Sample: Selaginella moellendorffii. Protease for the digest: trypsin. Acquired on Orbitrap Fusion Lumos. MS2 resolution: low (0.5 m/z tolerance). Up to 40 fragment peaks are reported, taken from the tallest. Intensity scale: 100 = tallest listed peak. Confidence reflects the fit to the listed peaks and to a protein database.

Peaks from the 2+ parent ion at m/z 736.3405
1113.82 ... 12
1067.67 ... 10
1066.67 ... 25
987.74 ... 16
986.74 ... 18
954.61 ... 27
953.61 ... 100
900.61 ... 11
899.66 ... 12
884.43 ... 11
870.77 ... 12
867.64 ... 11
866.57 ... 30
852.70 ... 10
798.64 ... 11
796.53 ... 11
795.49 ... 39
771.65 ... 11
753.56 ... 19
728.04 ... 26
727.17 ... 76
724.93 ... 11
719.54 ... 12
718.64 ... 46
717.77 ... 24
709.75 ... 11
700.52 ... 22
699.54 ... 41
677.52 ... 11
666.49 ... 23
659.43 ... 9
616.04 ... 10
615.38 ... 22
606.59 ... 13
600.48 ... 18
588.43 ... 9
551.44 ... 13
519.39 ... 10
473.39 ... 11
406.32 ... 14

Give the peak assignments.
551.44 y4 | 666.49 y5 | 795.49 y6 | 866.57 y7 | 953.61 y8 | 1066.67 y9 | 406.32 b3 | 519.39 b4 | 677.52 b6 | 588.43 b5-H2O | 659.43 b6-H2O | 606.59 b5 or y10-H2O++ | 727.17 precursor-H2O++ | 796.53 y6 iso1 | 867.64 y7 iso1 | 954.61 y8 iso1 | 1067.67 y9 iso1

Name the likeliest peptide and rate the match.
ELYISAEDTM[Oxidation]QR [99%]

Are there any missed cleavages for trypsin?
Missed sites: 0.

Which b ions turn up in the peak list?
b3, b4 and b6.